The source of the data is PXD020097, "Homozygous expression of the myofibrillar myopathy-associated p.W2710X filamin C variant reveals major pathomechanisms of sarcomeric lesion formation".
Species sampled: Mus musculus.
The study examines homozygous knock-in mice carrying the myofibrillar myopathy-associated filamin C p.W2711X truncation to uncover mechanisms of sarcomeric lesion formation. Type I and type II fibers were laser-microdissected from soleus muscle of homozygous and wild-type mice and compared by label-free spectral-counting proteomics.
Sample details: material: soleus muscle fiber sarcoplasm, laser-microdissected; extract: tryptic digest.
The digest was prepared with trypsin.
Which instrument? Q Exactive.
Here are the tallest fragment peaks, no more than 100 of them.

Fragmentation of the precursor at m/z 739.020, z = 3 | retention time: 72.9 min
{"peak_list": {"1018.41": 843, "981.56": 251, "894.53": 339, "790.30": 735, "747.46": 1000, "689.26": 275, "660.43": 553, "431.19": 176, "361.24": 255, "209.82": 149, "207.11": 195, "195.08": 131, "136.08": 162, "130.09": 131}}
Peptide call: (cam)-TDDHYTVETDSFSSVLTIK
Confidence in the match: unlikely, 30%
Not ruled out: TDDH(cam)YTVETDSFSSVLTIK (unlikely, 5%)
Positional isomers that this scan does not fully resolve.
Annotated peaks for the leading candidate: y3 at 361.24, y6 at 660.43, y7 at 747.46, y8 at 894.53, y9 at 981.56, b5 at 689.26, b6 at 790.30, b8 at 1018.41, y1-NH3 at 130.09, imm Y at 136.08